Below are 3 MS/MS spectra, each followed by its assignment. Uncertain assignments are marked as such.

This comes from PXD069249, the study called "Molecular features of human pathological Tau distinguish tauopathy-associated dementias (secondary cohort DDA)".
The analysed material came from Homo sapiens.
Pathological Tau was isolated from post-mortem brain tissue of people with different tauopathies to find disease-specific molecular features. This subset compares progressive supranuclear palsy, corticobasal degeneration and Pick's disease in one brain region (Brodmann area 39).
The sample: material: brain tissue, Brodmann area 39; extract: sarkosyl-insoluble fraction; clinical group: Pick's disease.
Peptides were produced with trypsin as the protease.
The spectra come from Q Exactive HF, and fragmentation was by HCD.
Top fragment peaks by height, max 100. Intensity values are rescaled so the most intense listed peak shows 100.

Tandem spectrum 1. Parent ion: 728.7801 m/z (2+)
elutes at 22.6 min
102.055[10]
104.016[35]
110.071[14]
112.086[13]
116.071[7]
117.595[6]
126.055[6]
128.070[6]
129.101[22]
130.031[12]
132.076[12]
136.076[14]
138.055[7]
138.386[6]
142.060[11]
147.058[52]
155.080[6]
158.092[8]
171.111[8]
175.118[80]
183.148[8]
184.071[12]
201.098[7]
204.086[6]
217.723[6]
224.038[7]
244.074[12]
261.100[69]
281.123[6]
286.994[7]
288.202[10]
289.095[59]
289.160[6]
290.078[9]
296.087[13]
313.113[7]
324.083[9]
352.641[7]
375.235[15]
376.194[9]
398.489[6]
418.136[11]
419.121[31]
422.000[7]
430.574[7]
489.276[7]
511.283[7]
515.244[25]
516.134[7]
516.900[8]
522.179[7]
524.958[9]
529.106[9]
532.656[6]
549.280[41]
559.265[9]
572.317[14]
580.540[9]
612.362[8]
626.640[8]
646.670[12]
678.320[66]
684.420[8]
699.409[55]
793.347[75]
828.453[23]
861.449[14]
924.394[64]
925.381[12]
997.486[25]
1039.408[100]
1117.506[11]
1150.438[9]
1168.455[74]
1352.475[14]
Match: NC(+71.04)EDMDEC(+71.04)SIR
Probability: 99%
Elemental formula: C54H89N17O24S3; Explained intensity: 52%; Organism: Homo sapiens; Residues whose order the peaks leave open: N1-C2
Fragment annotation: 102.055 = immonium E, 112.086 = immonium R-17, 158.092 = y1-17, 175.118 = y1, 261.100 = a2, 288.202 = y2, 289.095 = b2, 375.235 = y3, 418.136 = b3, 419.121 = int C(+71.04)ED, 516.134 = b4-17, 549.280 = y4, 678.320 = y5, 793.347 = y6, 924.394 = y7, 1039.408 = y8, 1150.438 = y9-18, 1168.455 = y9

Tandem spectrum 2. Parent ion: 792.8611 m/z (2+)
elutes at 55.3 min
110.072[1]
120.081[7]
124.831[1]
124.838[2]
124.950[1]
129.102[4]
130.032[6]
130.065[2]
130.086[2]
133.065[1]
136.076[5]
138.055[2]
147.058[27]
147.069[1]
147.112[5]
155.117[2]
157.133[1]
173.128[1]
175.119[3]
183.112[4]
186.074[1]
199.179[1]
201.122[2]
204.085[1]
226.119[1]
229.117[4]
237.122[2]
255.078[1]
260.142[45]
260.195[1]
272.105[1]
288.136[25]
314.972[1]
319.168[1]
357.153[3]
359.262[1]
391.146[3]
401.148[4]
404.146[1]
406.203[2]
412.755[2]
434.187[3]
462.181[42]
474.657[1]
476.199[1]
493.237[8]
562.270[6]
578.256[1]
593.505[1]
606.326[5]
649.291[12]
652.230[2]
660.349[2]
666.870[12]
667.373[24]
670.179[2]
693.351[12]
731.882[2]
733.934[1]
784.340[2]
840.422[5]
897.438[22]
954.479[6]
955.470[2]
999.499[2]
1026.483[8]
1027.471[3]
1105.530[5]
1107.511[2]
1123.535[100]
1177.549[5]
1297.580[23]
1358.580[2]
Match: C(+71.04)LC(+71.04)PEGFSLSSSGR
Probability: 99%
Elemental formula: C65H105N19O23S2; Explained intensity: 74%; Organism: Homo sapiens; Residues whose order the peaks leave open: C1-L2, S12-G13
Fragment annotation: 120.081 = immonium F, 147.058 = a1, 173.128 = int SL-28, 175.119 = y1, 183.112 = int SL-18, 201.122 = int SL, 260.142 = a2, 272.105 = int C(+71.04)P, 288.136 = b2, 319.168 = y3, 401.148 = int C(+71.04)PE, 406.203 = y4, 434.187 = a3, 462.181 = b3, 493.237 = y5, 562.270 = y11^2+, 606.326 = y6, 649.291 = y12^2+, 693.351 = y7, 784.340 = parent-17^2+, 840.422 = y8, 897.438 = y9, 1026.483 = y10, 1105.530 = y11-18, 1123.535 = y11, 1297.580 = y12

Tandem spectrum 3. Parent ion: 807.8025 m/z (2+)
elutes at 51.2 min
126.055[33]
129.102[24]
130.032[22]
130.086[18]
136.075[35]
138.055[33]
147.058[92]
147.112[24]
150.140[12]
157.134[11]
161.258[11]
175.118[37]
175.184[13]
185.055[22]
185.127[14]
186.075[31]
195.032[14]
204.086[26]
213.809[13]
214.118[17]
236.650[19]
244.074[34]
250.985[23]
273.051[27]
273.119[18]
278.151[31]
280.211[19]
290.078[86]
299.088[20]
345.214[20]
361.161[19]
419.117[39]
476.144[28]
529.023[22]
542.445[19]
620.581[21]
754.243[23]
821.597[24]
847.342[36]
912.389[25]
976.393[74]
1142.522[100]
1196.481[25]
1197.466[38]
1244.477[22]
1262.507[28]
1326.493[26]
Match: C(+71.04)DEGYESGFM(+15.99)MMK
Probability: 60%
Not ruled out: C(+71.04)DEGYESGFMM(+15.99)MK - 35%
Organism: Homo sapiens
Fragment annotation (top candidate): 129.102 = y1-18, 130.086 = y1-17, 136.075 = immonium Y, 147.058 = a1, 147.112 = y1, 278.151 = y2, 290.078 = b2, 419.117 = b3, 476.144 = b4, 847.342 = y7, 912.389 = y8-64, 976.393 = y8, 1196.481 = y10